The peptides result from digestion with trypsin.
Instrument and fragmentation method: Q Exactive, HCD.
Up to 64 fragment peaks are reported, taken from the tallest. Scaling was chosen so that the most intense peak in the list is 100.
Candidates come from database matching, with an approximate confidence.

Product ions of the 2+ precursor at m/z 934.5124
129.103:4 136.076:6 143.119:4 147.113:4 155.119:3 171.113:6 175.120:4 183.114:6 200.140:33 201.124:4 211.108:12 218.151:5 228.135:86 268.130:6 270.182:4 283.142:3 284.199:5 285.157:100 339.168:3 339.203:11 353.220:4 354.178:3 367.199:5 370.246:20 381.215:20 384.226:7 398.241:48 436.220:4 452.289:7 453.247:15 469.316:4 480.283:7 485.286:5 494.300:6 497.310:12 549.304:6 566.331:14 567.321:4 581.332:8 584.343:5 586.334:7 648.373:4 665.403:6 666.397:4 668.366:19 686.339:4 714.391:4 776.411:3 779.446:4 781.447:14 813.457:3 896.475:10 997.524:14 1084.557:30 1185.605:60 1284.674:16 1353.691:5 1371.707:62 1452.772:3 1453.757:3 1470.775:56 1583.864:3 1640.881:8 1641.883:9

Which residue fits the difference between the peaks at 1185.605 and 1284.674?
Here the gap is 99.069, a match for valine (V) with its residue mass of 99.068.

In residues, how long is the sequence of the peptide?
Length: 18 residues.

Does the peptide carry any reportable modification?
No modification to report.

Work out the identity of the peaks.
y1-H2O = 129.103, imm(Y) = 136.076, int(LG-CO) = 143.119, y1 = 147.113, int(LG) = 171.113, a2 = 200.140, y2-NH3 = 201.124, b2-NH3 = 211.108, y2 = 218.151, b2 = 228.135, b3-NH3 = 268.130, int(GIV) = 270.182, int(LGI) = 284.199, b3 = 285.157, a4 = 370.246, y3 = 381.215, b4 = 398.241, a5 = 469.316, b5-NH3 = 480.283, y4 = 494.300, b5 = 497.310, b6-H2O = 566.331, b6-NH3 = 567.321, y5 = 581.332, b6 = 584.343, b7-H2O = 665.403, y6 = 668.366, y7 = 781.447, y8 = 896.475, y9 = 997.524, y10 = 1084.557, y11 = 1185.605, y12 = 1284.674, y13-H2O = 1353.691, y13 = 1371.707, y14-H2O = 1452.772, y14-NH3 = 1453.757, y14 = 1470.775, y15 = 1583.864, y16 = 1640.881, y16 isotope = 1641.883

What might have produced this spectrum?
  NLGIVSVTSTDISSLYAK (prob. 99%)

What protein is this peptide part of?
tRNA (guanine(27)-N(2))-dimethyltransferase (TRMT1L, Q7Z2T5), residues 391 to 408.

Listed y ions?
y1, y2, y3, y4, y5, y6, y7, y8, y9, y10, y11, y12, y13, y14, y15 and y16.

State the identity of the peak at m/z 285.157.
The ion b3 gives the peak at m/z 285.157; it corresponds to the first 3 residues (NLG), charge 1+.

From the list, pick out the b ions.
b2, b3, b4, b5 and b6.